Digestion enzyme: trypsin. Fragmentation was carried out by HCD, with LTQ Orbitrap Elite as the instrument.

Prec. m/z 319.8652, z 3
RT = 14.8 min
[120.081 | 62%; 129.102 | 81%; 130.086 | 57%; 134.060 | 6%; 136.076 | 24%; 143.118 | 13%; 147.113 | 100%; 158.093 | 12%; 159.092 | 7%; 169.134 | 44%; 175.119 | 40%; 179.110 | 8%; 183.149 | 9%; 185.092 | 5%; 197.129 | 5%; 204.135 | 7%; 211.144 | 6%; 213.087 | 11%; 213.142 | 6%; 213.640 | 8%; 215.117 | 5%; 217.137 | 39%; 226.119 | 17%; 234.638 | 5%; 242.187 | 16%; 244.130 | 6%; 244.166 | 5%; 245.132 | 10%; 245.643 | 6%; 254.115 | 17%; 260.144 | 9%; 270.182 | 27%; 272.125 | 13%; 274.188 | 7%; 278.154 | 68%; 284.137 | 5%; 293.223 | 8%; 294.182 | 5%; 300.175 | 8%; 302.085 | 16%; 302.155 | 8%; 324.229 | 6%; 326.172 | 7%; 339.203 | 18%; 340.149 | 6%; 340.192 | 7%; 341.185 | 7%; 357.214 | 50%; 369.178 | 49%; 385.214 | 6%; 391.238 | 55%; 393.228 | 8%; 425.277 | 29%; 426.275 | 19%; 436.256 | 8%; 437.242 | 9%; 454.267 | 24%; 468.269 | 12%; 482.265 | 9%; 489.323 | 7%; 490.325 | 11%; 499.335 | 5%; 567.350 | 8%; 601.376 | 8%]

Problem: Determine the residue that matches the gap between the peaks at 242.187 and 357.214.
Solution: The gap is 115.027, which matches aspartate (D), residue mass 115.027.

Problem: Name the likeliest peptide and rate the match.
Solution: LKDPLLMK (prob. 99%)

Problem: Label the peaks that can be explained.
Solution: 129.102 = y(1)-H2O, 130.086 = y(1)-NH3, 147.113 = y(1), 179.110 = b(3) 2+, 242.187 = b(2), 260.144 = y(2)-H2O, 278.154 = y(2), 324.229 = int. PLL, 326.172 = int. DPL, 339.203 = b(3)-H2O, 341.185 = int. KDP, 357.214 = b(3), 391.238 = y(3), 426.275 = a(4), 436.256 = b(4)-H2O, 437.242 = b(4)-NH3, 454.267 = b(4), 567.350 = b(5), 601.376 = y(5)

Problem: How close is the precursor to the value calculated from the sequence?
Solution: Expected m/z 319.8649; deviation +0.9 ppm.

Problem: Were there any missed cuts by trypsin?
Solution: Yes; the enzyme missed 1, after K2.

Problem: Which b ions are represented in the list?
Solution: b2, b3, b4 and b5.